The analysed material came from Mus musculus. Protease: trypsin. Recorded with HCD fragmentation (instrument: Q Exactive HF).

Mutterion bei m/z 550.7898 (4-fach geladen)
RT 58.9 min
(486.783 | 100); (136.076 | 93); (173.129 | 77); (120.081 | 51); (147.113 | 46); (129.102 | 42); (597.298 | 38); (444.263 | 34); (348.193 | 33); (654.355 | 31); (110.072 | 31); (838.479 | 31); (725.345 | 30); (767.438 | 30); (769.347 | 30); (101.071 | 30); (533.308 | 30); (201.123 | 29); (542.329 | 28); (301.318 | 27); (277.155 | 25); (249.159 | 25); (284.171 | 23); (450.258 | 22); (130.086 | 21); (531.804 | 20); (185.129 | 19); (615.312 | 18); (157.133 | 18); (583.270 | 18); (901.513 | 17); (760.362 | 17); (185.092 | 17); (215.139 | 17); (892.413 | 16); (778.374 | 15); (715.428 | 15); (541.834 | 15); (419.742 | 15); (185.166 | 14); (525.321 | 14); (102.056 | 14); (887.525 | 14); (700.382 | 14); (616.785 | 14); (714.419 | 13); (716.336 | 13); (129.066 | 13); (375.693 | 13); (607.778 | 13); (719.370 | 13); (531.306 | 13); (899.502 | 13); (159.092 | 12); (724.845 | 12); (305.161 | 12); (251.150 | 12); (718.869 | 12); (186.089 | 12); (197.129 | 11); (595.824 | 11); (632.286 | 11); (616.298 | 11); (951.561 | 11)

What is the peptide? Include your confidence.
ELRESYNTQQLALEQLHK
Probability: 99%
Close rivals: n/a

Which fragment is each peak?
101.071  immonium Q
102.056  a1
110.072  immonium H
129.102  y1-H2O
130.086  y1-NH3
136.076  immonium Y
147.113  y1
215.139  a2
284.171  y2
419.742  y7^2
525.321  y4
531.306  y9-H2O^2
531.804  y9-NH3^2
595.824  y10-NH3^2
597.298  b5-H2O
615.312  b5
616.298  b10-H2O^2
616.785  b10-NH3^2
654.355  y5
760.362  b6-H2O
767.438  y6
778.374  b6
838.479  y7
892.413  b7
951.561  y8